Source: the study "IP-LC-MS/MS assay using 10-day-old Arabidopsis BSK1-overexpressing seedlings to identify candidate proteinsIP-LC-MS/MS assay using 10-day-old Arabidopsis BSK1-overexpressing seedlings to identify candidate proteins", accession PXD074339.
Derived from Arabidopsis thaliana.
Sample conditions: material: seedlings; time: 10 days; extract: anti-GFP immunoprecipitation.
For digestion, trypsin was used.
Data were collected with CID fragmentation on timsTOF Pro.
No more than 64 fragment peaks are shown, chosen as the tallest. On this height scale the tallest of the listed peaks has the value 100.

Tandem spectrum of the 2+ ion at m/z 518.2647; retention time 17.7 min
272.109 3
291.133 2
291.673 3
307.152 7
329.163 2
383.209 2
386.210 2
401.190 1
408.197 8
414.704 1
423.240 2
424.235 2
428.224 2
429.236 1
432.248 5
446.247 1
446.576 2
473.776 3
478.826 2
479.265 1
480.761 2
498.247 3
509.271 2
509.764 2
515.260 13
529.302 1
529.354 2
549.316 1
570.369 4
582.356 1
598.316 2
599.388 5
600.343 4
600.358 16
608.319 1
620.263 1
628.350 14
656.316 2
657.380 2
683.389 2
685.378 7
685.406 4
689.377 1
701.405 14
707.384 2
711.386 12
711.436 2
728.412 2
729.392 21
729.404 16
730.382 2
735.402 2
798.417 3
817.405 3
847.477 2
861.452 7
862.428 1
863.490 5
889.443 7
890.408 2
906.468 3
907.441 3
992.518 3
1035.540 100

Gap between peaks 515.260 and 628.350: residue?
The gap amounts to 113.090; the matching residue is leucine or isoleucine (L/I) at residue mass 113.084.

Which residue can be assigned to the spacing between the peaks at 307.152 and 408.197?
Between the peaks lies a gap of 101.045, matching threonine (T), for which the residue mass is 101.048.

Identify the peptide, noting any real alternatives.
GDRVSITC(+57.02)K
Probability correct: 0.99

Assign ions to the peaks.
1035.54 = precursor, 729.39 = b7, 600.36 = a6, 628.35 = b6, 701.41 = a7, 515.26 = b5, 711.39 = b7-18, 408.20 = y3, 889.44 = b8, 307.15 = y2, 863.49 = y7, 432.25 = y7(2+), 498.25 = b5-17, 423.24 = y7-18(2+), 707.38 = y6, 428.22 = b4, 509.27 = precursor-18(2+), 509.76 = precursor-17(2+), 480.76 = y8-18(2+), 329.16 = b3, 608.32 = y5, 689.38 = y6-18